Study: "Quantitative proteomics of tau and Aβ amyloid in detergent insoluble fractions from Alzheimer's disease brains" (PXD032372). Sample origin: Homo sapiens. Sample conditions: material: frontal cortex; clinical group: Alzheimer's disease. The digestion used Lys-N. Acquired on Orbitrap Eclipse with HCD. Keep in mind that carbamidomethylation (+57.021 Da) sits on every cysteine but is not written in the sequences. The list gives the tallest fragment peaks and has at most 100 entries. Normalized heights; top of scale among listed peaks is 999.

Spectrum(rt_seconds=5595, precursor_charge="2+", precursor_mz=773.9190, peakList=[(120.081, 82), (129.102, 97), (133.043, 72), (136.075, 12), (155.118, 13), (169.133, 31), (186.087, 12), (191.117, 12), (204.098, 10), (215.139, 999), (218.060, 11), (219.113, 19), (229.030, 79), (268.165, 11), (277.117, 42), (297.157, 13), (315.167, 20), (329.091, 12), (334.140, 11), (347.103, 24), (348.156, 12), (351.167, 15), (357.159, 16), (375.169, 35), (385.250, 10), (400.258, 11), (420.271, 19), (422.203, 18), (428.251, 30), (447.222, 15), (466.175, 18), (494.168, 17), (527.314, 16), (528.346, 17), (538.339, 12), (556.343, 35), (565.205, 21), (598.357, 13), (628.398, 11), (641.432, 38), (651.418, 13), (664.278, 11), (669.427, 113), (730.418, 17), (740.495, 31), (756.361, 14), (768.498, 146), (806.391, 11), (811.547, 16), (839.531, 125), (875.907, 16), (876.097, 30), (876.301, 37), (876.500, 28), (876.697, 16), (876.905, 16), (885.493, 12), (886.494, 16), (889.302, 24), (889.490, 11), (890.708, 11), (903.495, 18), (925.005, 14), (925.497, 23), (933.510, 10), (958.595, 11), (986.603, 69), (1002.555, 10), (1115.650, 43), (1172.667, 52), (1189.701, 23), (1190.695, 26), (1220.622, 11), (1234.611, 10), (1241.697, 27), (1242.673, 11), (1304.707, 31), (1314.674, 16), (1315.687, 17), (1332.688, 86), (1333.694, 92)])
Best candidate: KLGGSLIVAFEGCPV
Confidence in the match: confident, 99%
Modifications: only the fixed ones
Molecular formula: C70H115N17O20S
Monoisotopic mass: 1545.8225 Da
Precursor error: +0.6 ppm
Matched intensity: 71%
Protein match: Destrin (DSTN, P60981)
Residues: 151-165
Taxon: Homo sapiens
Ion assignments:
imm(F): 120.08
imm(C(cam)): 133.04
int AF-CO: 191.12
y2: 215.14
int GC: 218.06
int AF: 219.11
int FE: 277.12
int LGGS: 315.17
int EGC-H2O: 329.09
int FEG: 334.14
int EGC: 347.10
int AFE: 348.16
y3-H2O: 357.16
y3: 375.17
b9++: 420.27
int VAFE: 447.22
int FEGC: 494.17
a6: 528.35
b6-H2O: 538.34
b6: 556.34
a7: 641.43
b7-H2O: 651.42
b7: 669.43
b8: 768.50
b9: 839.53
b10: 986.60
b11: 1115.65
b12: 1172.67
a13: 1304.71
b13-H2O: 1314.67
b13-H2O M+1: 1315.69
b13: 1332.69
b13 M+1: 1333.69